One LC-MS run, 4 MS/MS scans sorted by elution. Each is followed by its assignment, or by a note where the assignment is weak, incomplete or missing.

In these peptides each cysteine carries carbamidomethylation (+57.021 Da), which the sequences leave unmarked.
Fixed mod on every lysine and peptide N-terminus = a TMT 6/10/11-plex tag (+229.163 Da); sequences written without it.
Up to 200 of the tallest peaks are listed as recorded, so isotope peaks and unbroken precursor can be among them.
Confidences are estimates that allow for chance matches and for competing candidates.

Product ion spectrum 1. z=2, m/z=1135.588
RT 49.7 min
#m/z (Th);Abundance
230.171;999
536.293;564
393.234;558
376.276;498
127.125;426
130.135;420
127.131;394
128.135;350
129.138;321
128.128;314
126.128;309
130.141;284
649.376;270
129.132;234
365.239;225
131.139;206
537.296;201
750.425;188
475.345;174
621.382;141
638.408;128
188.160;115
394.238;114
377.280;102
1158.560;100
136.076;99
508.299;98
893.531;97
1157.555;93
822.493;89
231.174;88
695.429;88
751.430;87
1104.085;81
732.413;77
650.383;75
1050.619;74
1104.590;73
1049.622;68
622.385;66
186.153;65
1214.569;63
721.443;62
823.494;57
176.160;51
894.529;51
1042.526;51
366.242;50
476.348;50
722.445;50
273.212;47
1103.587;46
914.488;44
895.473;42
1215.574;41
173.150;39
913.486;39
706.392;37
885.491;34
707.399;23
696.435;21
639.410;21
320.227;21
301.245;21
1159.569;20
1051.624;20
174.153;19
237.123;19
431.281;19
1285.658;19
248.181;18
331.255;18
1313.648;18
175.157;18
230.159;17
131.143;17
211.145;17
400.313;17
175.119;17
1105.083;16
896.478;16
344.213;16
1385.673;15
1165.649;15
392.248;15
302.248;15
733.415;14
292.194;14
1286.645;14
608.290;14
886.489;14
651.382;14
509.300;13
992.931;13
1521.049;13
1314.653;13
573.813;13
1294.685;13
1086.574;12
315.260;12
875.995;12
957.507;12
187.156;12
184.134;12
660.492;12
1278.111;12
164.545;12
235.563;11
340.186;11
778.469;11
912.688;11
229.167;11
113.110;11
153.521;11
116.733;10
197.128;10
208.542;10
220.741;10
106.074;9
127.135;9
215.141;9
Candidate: YE[+14.0157]ITYEDGVATM[+15.9949]YVK, fairly high, 90%
Modifications: methylation on E2 and oxidation on M12; Elemental formula: C98[13C]8H162N18[15N]2O32S; Bond coverage: 12 of 14; Protein's organism: Mus musculus; Observed mass: 2269.161 Da
Peak identities: 126.128 is reporter ion | 127.125 is reporter ion | 127.131 is reporter ion | 127.135 is reporter ion | 128.128 is reporter ion | 128.135 is reporter ion | 129.132 is reporter ion | 129.138 is reporter ion | 130.135 is reporter ion | 130.141 is reporter ion | 131.139 is reporter ion | 131.143 is reporter ion | 136.076 is imm Y | 197.128 is internal-IT-H2O | 215.141 is internal-IT | 230.171 is tag ion | 231.174 is tag ion 13C | 365.239 is a1 | 366.242 is a1 13C | 376.276 is y1 | 377.280 is y1 13C | 393.234 is b1 | 394.238 is b1 13C | 475.345 is y2 | 476.348 is y2 13C | 508.299 is a2 | 509.300 is a2 13C | 536.293 is b2 | 537.296 is b2 13C | 621.382 is a3 | 622.385 is a3 13C | 638.408 is y3 | 639.410 is y3 13C | 649.376 is b3 | 650.383 is b3 13C | 651.382 is b3 13C2 | 721.443 is y4-CH4SO | 722.445 is y4-CH4SO 13C | 732.413 is b4-H2O | 733.415 is b4-H2O 13C | 750.425 is b4 | 751.430 is b4 13C | 822.493 is y5-CH4SO | 823.494 is y5-CH4SO 13C | 885.491 is a5 | 886.489 is a5 13C | 893.531 is y6-CH4SO | 894.529 is y6-CH4SO 13C | 895.473 is b5-H2O | 896.478 is b5-H2O 13C | 913.486 is b5 | 914.488 is b5 13C | 1042.526 is b6 | 1049.622 is y8-CH4SO | 1050.619 is y8-CH4SO 13C | 1051.624 is y8-CH4SO 13C2 | 1103.587 is precursor-CH4SO²⁺ | 1104.085 is precursor-CH4SO²⁺ 13C | 1104.590 is precursor-CH4SO²⁺ 13C2 | 1105.083 is precursor-CH4SO²⁺ 13C3 | 1157.555 is b7 | 1158.560 is b7 13C | 1159.569 is b7 13C2 | 1214.569 is b8 | 1215.574 is b8 13C | 1285.658 is a9 | 1313.648 is b9 | 1314.653 is b9 13C

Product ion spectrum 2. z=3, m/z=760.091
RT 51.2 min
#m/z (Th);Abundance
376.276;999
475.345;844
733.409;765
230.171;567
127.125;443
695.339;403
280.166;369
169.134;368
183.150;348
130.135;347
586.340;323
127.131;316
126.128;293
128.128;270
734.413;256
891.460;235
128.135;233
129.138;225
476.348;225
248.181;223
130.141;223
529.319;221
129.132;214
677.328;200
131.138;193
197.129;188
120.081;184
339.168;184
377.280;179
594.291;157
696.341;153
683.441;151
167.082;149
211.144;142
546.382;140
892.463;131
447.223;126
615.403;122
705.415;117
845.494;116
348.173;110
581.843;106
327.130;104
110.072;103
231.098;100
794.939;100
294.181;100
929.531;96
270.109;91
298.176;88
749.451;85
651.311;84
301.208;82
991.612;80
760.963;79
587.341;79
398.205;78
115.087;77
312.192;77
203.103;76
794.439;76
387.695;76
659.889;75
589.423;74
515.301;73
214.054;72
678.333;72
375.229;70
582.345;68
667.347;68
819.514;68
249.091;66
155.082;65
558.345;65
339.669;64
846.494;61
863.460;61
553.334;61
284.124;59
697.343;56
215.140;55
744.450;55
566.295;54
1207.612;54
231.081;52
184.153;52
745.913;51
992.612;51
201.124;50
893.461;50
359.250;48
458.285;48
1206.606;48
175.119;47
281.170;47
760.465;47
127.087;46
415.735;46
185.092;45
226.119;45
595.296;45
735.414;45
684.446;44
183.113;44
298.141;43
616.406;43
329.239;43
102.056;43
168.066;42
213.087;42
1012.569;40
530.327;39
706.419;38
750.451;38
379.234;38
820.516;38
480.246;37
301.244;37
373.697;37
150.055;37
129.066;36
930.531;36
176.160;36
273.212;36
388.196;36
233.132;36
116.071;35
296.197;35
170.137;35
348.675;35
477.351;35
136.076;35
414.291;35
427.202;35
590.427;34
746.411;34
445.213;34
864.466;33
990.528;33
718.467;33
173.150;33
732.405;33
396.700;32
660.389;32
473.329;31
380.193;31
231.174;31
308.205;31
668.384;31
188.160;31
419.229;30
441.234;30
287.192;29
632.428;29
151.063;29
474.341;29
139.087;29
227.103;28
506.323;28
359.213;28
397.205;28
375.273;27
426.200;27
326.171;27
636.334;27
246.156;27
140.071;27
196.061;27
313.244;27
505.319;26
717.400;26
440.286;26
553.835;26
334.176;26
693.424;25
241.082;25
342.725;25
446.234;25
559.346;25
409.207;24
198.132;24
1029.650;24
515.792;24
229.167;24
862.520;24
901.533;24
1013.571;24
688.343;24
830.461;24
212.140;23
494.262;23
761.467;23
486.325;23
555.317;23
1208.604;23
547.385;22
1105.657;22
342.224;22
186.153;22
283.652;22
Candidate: GCFTPVVTDPITERVK picked at isotope +1, fairly high, 90%
Modifications: only the fixed ones; Elemental formula: C96[13C]8H171N23[15N]2O29S; Bond coverage: 9 of 15; Observed mass: 2277.251 Da (M+1 peak)
Peak identities: 102.056 is imm E | 120.081 is imm F | 126.128 is reporter ion | 127.125 is reporter ion | 127.131 is reporter ion | 128.128 is reporter ion | 128.135 is reporter ion | 129.132 is reporter ion | 129.138 is reporter ion | 130.135 is reporter ion | 130.141 is reporter ion | 131.138 is reporter ion | 230.171 is tag ion | 231.174 is tag ion 13C | 280.166 is internal-TPV-H2O | 281.170 is internal-TPV-H2O 13C | 287.192 is b1 | 294.181 is internal-PIT-H2O | 296.197 is internal-PVV | 298.176 is internal-TPV | 312.192 is internal-PIT | 326.171 is internal-DPI | 359.250 is y1-NH3 | 376.276 is y1 | 377.280 is y1 13C | 419.229 is a2 | 441.234 is internal-PITE | 447.223 is b2 | 475.345 is y2 | 476.348 is y2 13C | 477.351 is y2 13C2 | 566.295 is a3 | 594.291 is b3 | 595.296 is b3 13C | 667.347 is a4 | 677.328 is b4-H2O | 678.333 is b4-H2O 13C | 695.339 is b4 | 696.341 is b4 13C | 697.343 is b4 13C2 | 863.460 is a6 | 864.466 is a6 13C | 891.460 is b6 | 892.463 is b6 13C | 893.461 is b6 13C2 | 990.528 is b7 | 1206.606 is b9 | 1207.612 is b9 13C

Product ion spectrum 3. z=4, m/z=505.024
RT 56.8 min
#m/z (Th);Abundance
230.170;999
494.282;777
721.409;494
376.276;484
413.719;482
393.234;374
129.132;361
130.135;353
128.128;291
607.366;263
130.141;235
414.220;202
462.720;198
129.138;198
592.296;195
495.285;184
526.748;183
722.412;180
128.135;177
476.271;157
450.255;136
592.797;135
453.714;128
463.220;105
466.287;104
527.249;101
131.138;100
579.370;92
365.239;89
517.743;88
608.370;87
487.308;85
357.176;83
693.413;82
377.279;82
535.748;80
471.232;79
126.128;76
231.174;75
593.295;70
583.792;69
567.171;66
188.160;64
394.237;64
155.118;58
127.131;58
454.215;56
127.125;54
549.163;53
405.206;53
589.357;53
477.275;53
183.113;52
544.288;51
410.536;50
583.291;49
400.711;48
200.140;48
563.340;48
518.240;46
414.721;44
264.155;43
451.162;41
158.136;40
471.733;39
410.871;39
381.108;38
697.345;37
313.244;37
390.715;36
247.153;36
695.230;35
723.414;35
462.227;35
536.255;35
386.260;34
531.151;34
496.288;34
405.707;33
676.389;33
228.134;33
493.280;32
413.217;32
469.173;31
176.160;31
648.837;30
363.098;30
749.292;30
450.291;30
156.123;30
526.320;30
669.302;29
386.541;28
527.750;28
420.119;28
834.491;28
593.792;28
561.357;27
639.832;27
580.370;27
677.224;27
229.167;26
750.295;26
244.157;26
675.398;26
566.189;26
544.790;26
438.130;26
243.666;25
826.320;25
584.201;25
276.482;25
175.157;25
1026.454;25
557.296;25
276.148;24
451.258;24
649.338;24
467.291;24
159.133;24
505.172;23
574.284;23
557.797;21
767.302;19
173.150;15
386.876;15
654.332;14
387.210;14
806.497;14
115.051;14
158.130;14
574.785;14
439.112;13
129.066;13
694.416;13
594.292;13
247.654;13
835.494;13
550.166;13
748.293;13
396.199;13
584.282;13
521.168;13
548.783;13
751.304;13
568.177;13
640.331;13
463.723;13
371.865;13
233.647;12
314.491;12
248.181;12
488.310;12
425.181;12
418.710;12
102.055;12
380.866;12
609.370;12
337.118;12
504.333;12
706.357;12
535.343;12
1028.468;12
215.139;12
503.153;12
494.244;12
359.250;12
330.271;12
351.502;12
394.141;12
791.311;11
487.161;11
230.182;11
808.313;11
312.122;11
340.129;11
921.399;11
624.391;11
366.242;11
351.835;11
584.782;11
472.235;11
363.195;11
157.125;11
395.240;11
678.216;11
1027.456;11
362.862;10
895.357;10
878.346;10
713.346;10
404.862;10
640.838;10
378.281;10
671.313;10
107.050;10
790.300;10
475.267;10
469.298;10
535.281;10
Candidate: YTLNILEDIGGGQK plus a calcium ion in place of two protons (+37.947 Da), site not determined, fairly high, 90%
Protein's organism: Mus musculus; Observed mass: 2016.067 Da
Peak identities: 102.055 is imm E | 115.051 is internal-GG | 126.128 is reporter ion | 127.125 is reporter ion | 127.131 is reporter ion | 128.128 is reporter ion | 128.135 is reporter ion | 129.132 is reporter ion | 129.138 is reporter ion | 130.135 is reporter ion | 130.141 is reporter ion | 131.138 is reporter ion | 200.140 is internal-LN-CO | 215.139 is internal-TL | 228.134 is internal-LN | 230.170 is tag ion | 231.174 is tag ion 13C | 244.157 is y2-NH3²⁺ | 359.250 is y1-NH3 | 365.239 is a1 | 366.242 is a1 13C | 376.276 is y1 | 377.279 is y1 13C | 378.281 is y1 13C2 | 381.108 is internal-D[+37.9469]IGG | 393.234 is b1 | 394.237 is b1 13C | 395.240 is b1 13C2 | 462.227 is y7-H2O²⁺ | 462.720 is y7-NH3²⁺ | 463.220 is y7-NH3²⁺ 13C | 463.723 is y7-NH3²⁺ 13C2 | 466.287 is a2 | 467.291 is a2 13C | 471.232 is y7²⁺ | 471.733 is y7²⁺ 13C | 472.235 is y7²⁺ 13C2 | 476.271 is b2-H2O | 477.275 is b2-H2O 13C | 487.308 is y2-NH3 | 488.310 is y2-NH3 13C | 494.282 is b2 | 495.285 is b2 13C | 496.288 is b2 13C2 | 526.748 is y8-H2O²⁺ | 527.249 is y8-H2O²⁺ 13C | 527.750 is y8-H2O²⁺ 13C2 | 535.748 is y8²⁺ | 561.357 is y3 | 579.370 is a3 | 580.370 is a3 13C | 583.291 is y9-H2O²⁺ | 583.792 is y9-H2O²⁺ 13C | 589.357 is b3-H2O | 592.296 is y9²⁺ | 592.797 is y9²⁺ 13C | 593.295 is y9²⁺ 13C2 | 593.792 is y9²⁺ 13C3 | 607.366 is b3 | 608.370 is b3 13C | 609.370 is b3 13C2 | 639.832 is y10-H2O²⁺ | 640.331 is y10-H2O²⁺ 13C | 640.838 is y10-H2O²⁺ 13C2 | 648.837 is y10²⁺ | 649.338 is y10²⁺ 13C | 675.398 is y5 | 693.413 is a4 | 694.416 is a4 13C | 697.345 is y11-NH3²⁺ | 721.409 is b4 | 722.412 is b4 13C | 723.414 is b4 13C2 | 806.497 is a5 | 834.491 is b5 | 835.494 is b5 13C

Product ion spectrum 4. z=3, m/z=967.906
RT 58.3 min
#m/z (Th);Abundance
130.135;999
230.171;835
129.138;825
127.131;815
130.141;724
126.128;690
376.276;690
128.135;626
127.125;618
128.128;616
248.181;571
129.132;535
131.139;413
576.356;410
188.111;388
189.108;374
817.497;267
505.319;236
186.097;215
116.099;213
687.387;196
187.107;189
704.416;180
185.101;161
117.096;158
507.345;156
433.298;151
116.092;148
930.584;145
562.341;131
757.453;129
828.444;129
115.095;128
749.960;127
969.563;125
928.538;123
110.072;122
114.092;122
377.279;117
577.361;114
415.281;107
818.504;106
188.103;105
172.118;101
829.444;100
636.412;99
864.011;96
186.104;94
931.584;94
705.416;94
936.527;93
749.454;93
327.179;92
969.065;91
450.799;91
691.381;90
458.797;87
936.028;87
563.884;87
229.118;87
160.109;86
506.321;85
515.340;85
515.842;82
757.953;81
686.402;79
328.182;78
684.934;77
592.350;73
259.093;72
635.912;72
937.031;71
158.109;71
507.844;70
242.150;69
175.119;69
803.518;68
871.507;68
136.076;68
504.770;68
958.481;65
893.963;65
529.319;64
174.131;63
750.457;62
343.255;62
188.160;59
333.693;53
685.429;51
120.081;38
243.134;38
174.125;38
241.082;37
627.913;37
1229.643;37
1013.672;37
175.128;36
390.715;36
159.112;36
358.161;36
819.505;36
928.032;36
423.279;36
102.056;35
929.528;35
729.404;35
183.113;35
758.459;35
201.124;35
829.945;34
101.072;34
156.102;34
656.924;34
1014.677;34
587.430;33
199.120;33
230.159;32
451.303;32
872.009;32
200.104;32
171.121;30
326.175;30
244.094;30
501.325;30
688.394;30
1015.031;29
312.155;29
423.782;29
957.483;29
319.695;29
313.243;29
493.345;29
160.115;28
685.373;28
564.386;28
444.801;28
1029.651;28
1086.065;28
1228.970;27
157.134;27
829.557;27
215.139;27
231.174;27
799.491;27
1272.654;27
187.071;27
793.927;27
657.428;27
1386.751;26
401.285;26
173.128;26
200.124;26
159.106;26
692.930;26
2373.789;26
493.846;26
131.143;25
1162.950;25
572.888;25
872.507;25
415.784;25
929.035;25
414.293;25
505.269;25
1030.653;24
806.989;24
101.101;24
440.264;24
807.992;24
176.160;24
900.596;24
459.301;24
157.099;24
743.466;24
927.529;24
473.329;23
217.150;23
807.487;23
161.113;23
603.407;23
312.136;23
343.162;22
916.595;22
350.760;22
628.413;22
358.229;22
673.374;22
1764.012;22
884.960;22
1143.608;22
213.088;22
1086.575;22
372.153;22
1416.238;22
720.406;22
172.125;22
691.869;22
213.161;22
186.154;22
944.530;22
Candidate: IEKSLLENLPRLEEAQTTK picked at isotope +2, very low, 15% or IEKSLLENLPRLEEAQ[+0.9840]TTK picked at isotope +1, very low, 10%
Deamidation and a 13C precursor both add about 1 Da.
Observed mass: 2900.696 Da (M+2 peak)
Peak identities (first sequence): 101.072 is imm Q | 102.056 is imm E | 126.128 is reporter ion | 127.125 is reporter ion | 127.131 is reporter ion | 128.128 is reporter ion | 128.135 is reporter ion | 129.132 is reporter ion | 129.138 is reporter ion | 130.135 is reporter ion | 130.141 is reporter ion | 131.139 is reporter ion | 131.143 is reporter ion | 230.159 is y2-H2O²⁺ | 230.171 is tag ion | 231.174 is tag ion 13C | 343.255 is b1 | 376.276 is y1 | 377.279 is y1 13C | 415.281 is b3²⁺ | 415.784 is b3²⁺ 13C | 458.797 is b4²⁺ | 459.301 is b4²⁺ 13C | 515.340 is b5²⁺ | 515.842 is b5²⁺ 13C | 749.960 is b9²⁺ | 750.457 is b9²⁺ 13C | 829.557 is b3 | 916.595 is b4 | 936.028 is y14²⁺ | 936.527 is y14²⁺ 13C | 937.031 is y14²⁺ 13C2

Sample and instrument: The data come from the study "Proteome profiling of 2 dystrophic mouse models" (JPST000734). Sample organism: Mus musculus. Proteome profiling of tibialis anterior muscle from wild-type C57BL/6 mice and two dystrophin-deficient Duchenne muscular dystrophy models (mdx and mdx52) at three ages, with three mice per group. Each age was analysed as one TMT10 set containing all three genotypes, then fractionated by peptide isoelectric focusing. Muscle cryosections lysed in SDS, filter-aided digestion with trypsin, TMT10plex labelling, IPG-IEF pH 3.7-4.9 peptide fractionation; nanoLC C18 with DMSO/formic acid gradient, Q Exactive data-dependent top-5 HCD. Conditions of this sample: strain: C57BL/6 background; material: tibialis anterior muscle; health: mixed: healthy and Duchenne muscular dystrophy models; time: 80 weeks of age; multiplexed genotypes: wild type, mdx, mdx52 (3 mice each); fraction: IEF fraction 43. Cleavage enzyme: trypsin. The spectra come from Q Exactive, and fragmentation was by HCD.